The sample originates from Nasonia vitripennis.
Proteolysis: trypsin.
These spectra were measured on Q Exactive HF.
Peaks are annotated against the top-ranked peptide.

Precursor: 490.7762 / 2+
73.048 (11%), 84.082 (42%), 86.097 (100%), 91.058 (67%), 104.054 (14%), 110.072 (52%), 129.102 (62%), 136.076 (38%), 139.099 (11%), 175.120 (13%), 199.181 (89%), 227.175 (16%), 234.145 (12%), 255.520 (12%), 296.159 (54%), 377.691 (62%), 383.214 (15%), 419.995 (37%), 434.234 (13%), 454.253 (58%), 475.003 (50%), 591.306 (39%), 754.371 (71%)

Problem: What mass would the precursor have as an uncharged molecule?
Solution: The calculation (m/z − 1.00728) × 2 returns 979.538 Da.

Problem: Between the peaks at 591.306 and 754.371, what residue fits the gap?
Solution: The gap comes to 163.065. The residue that fits is tyrosine (Y), residue mass 163.063.

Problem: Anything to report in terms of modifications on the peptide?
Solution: None to report.

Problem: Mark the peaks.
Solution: 175.120 = y1+ +R, 383.214 = y3+ +HA, 454.253 = y4+ +A, 591.306 = y5+ +H, 296.159 = y5++, 754.371 = y6+ +Y, 377.691 = y6++, 434.234 = y7++ +I, 227.175 = b2+ +II, 199.181 = a2+, 86.097 = imm. L/I, 110.072 = imm. H, 136.076 = imm. Y

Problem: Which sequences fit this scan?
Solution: IIYHAHAR - 99%

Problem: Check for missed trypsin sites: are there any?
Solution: No missed sites.